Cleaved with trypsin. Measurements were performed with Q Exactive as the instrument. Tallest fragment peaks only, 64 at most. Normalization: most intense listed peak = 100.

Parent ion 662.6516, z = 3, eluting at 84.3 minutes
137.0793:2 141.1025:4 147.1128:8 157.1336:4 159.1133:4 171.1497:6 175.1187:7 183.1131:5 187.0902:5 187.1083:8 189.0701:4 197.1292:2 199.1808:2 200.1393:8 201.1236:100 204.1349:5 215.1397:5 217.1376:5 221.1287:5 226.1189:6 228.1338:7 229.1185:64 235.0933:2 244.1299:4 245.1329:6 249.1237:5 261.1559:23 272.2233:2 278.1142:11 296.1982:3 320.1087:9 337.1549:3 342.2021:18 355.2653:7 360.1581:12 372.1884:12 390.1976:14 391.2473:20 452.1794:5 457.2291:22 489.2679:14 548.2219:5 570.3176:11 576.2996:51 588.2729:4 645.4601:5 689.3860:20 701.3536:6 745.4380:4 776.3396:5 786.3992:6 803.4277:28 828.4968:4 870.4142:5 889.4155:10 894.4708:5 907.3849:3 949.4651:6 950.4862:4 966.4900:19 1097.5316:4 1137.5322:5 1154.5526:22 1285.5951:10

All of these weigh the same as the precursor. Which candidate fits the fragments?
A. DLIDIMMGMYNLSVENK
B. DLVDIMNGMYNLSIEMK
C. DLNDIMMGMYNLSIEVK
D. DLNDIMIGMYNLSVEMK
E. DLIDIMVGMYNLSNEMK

A, that is, DLIDIMMGMYNLSVENK. Tally of matched b and y ions: 17 for A, 2 for B, 2 for C, 2 for D and 7 for E.

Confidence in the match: 99%
Fragment assignments: 147.1128 y1; 159.1133 int. SV-CO; 187.0902 y3-NH3++; 187.1083 int. SV; 189.0701 int. MG; 200.1393 int. NL-CO; 201.1236 a2; 217.1376 int. IM-CO; 228.1338 int. NL; 229.1185 b2; 244.1299 y2-NH3; 245.1329 int. IM; 261.1559 y2; 278.1142 int. YN; 320.1087 int. MMG; 342.2021 b3; 360.1581 int. DIM; 372.1884 y3-H2O; 390.1976 y3; 457.2291 b4; 489.2679 y4; 570.3176 b5; 576.2996 y5; 689.3860 y6; 701.3536 b6; 786.3992 y7-NH3; 803.4277 y7; 870.4142 y15-H2O++; 889.4155 b8; 949.4651 y8-NH3; 966.4900 y8; 1097.5316 y9; 1137.5322 y10-NH3; 1154.5526 y10; 1285.5951 y11